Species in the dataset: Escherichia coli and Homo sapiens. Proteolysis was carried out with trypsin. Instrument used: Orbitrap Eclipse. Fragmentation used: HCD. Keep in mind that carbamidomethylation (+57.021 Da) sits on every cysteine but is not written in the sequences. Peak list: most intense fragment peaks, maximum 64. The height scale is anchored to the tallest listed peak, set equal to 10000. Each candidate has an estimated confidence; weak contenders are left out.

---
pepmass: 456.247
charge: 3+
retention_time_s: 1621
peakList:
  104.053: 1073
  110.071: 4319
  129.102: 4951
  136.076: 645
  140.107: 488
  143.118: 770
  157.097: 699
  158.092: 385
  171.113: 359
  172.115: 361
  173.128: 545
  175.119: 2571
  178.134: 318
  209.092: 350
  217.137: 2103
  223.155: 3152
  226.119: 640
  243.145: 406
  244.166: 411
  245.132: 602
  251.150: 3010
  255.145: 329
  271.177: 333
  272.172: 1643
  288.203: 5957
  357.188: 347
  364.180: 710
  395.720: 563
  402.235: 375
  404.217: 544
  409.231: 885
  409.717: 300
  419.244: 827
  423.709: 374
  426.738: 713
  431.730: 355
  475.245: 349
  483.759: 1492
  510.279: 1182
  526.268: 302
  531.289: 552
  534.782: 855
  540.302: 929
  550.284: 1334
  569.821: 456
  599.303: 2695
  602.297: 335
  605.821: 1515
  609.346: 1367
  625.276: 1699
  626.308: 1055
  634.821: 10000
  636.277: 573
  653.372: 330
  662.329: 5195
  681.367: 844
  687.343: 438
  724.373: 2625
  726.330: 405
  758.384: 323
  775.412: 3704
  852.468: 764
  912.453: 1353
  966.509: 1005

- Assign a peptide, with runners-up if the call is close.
  GVMINKDVTHPR - 99%

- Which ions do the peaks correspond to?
  129.102: a2, 110.071: imm H, 724.373: y6, 175.119: y1, 272.172: y2, 605.821: y10^2+, 483.759: y8^2+, 609.346: y5, 510.279: y4, 104.053: imm M, 966.509: y8, 540.302: y9^2+, 409.231: y3, 852.468: y7, 426.738: y7^2+, 157.097: b2, 404.217: y10^3+, 158.092: y1-NH3, 475.245: y8-NH3^2+, 255.145: y2-NH3, 758.384: b7
Likely interfering peptide: HLMQDLR (2+), giving 251.150: b2, 288.203: y2, 531.289: y4, 625.276: b5, 662.329: y5, 775.412: y6